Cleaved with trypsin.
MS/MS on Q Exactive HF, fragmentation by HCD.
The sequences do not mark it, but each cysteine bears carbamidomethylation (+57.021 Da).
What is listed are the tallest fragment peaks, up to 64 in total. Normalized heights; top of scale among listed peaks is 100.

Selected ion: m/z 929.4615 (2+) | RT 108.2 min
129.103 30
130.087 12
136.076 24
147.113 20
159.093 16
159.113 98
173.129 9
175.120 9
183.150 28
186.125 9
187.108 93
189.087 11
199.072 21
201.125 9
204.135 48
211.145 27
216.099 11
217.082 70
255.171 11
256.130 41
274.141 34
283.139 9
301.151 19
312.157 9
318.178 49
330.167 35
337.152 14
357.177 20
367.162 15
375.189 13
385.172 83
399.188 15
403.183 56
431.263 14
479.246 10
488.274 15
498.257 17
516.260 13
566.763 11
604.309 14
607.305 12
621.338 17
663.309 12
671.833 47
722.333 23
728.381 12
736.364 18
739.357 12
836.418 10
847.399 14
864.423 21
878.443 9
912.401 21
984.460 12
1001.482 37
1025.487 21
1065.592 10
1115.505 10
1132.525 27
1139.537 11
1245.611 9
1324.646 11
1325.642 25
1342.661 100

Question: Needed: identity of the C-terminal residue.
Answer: The residue is lysine (K).

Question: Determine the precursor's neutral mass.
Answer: 1856.908 Da; that is (m/z − 1.00728) times 2.

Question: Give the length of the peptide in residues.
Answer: 16 residues long.

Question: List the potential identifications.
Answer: SVSELPIMHQDW[Trp->Kynurenin]LNGK
ID confidence: good, 90%
Next best: none close

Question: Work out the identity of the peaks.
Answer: {"y1": 147.113, "y2": 204.135, "y3": 318.178, "y4": 431.263, "y5": 621.338, "y6": 736.364, "y7": 864.423, "y8": 1001.482, "y9": 1132.525, "y9^2": 566.763, "y10": 1245.611, "y11": 1342.661, "y11^2": 671.833, "y12^2": 728.381, "y14^2": 836.418, "b2": 187.108, "b3": 274.141, "b4": 403.183, "y1-18": 129.103, "y1-17": 130.087, "y2-18": 186.125, "y3-17": 301.151, "y5-17": 604.309, "y7-17": 847.399, "y8-17": 984.460, "y9-17": 1115.505, "y11-18": 1324.646, "y11-17": 1325.642, "b3-18": 256.130, "b4-18": 385.172, "b5-18": 498.257, "a2": 159.113, "a4": 375.189, "internal-LP-28": 183.150, "internal-SE-28": 189.087, "internal-SE-18": 199.072, "internal-LP": 211.145, "internal-SE": 217.082, "internal-SEL-18": 312.157, "internal-SEL": 330.167, "internal-PIMH": 479.246, "internal-PIMHQ": 607.305, "internal-PIMHQD": 722.333, "imm(W)": 159.093}

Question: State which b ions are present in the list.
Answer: b2, b3 and b4.

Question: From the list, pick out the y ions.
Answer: y1, y2, y3, y4, y5, y6, y7, y8, y9, y10, y11, y12 and y14.